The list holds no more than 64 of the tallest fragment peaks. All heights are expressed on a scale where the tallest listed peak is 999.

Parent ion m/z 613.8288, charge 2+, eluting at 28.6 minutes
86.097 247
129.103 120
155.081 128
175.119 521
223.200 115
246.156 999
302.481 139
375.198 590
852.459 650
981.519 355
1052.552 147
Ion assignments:
175.119: y1
246.156: y2
375.198: y3
155.081: b2
852.459: b8
1052.552: b10
86.097: immonium L/I
Best match: GPLREIADEAR
Estimated probability: 0.90
PTMs: none | Theoretical neutral mass: 1225.6415 Da | Error: +1.3 ppm | Intensity explained: 82% | Bond coverage: 4 of 10 | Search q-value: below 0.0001 | Protein: AAA family ATPase (NMQ05_01060, A0ACD4B6N2) | Position in protein: 356-366 | Observed mass: 1225.643 Da | Residues whose order the peaks leave open: G1-P2, L3-D8

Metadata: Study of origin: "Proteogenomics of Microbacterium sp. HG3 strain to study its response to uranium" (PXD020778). Sample source (organism): Microbacterium sp. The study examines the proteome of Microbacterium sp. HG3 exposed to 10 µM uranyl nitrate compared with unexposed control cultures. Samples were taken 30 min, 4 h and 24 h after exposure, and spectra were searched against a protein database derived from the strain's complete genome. Sample conditions: strain: HG3. Digest: trypsin. Data acquired on Q Exactive HF.